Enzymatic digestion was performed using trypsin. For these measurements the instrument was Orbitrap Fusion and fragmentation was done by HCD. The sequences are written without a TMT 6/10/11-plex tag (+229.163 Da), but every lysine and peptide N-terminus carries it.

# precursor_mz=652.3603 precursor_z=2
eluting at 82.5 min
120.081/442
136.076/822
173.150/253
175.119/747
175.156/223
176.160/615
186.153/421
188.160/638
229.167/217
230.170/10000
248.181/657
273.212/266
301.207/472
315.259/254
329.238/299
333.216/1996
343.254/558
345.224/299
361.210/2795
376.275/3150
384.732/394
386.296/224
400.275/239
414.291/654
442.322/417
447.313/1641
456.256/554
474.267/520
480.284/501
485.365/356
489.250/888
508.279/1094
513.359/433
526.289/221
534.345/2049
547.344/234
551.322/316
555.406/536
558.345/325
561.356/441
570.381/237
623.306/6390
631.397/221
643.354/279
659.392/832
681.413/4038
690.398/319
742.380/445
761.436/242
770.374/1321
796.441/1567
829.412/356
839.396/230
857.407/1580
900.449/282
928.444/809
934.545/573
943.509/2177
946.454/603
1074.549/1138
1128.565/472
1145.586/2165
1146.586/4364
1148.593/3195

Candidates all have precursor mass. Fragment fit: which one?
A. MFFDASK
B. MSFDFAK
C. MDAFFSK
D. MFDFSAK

D, i.e. MFDFSAK. Matches (b and y ions) = 8 for A, 6 for B, 4 for C and 12 for D.

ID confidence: 99%
Fragment ions: y1 (376.275); y2 (447.313); y3 (534.345); y4 (681.413); y5 (796.441); y6 (943.509); b1 (361.210); b2 (508.279); b3 (623.306); b4 (770.374); b5 (857.407); b6 (928.444); b5-18 (839.396); a1 (333.216); a2 (480.284); a4 (742.380); a5 (829.412); a6 (900.449); precursor-18^2 (643.354); imm F (120.081); cleaved tag (230.170)